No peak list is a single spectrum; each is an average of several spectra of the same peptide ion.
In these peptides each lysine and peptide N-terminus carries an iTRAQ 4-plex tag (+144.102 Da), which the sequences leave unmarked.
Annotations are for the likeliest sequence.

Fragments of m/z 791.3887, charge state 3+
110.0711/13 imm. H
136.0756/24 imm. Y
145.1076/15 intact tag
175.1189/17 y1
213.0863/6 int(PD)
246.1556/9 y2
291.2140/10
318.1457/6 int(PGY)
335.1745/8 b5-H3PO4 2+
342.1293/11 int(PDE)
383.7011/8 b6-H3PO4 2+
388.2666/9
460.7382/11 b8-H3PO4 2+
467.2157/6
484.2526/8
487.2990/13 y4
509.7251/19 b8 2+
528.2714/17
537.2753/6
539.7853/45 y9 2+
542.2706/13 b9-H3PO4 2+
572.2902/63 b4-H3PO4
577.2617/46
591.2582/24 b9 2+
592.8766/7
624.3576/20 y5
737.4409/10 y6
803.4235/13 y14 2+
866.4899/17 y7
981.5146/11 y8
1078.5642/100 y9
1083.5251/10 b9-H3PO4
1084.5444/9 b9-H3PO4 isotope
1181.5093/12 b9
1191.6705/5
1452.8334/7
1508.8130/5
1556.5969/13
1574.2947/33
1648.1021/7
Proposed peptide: DRSS[Phospho]PPPGYIPDELHQIAR, 0.80; or DRS[Phospho]SPPPGYIPDELHQIAR, 0.20
Positional isomers that this scan does not fully resolve.

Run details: The sample material stems from Mus musculus. The experiment used HCD for fragmentation.